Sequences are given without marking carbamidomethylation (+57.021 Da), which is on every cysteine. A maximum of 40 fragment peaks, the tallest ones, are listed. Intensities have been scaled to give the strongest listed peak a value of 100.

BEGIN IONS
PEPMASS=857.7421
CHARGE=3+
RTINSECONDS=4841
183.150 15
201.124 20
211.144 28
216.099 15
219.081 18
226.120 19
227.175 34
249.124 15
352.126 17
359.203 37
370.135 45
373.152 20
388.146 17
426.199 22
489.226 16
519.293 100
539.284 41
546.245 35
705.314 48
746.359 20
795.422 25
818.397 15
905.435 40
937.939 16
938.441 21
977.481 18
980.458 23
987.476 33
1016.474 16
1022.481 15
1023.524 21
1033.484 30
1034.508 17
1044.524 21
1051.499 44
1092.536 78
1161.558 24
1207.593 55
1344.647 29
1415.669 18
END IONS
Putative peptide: GDGGTPLVCEGLAHGVASFSLGPCGR
Certainty: 0.90
Theoretical neutral mass: 2570.2006 Da
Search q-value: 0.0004
Measured neutral mass: 2570.204 Da
Specificity: one end was not made by the enzyme
Annotation: 489.226 y4, 546.245 y5, 746.359 y7, 980.458 y9, 1051.499 y10, 1207.593 y12, 1344.647 y13, 1415.669 y14, 937.939 y18++, 987.476 y19++, 1092.536 y21++, 388.146 b5, 1033.484 y10-H2O, 370.135 b5-H2O, 1161.558 b24-H2O++, 183.150 int. PL-CO, 201.124 int. SL, 211.144 int. PL, 216.099 int. GGT, 938.441 y18++ 13C

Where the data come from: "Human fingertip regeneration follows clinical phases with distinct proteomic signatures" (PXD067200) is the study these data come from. Sample: Homo sapiens. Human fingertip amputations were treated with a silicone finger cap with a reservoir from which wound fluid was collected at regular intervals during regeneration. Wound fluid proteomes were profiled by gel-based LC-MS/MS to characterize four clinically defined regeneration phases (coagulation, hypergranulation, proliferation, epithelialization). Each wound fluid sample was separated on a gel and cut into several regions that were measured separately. The sample: material: wound fluid; clinical group: fingertip amputation wound; treatment: silicone finger cap. The peptides come from proteins digested with trypsin. The measurements were made on Q Exactive HF.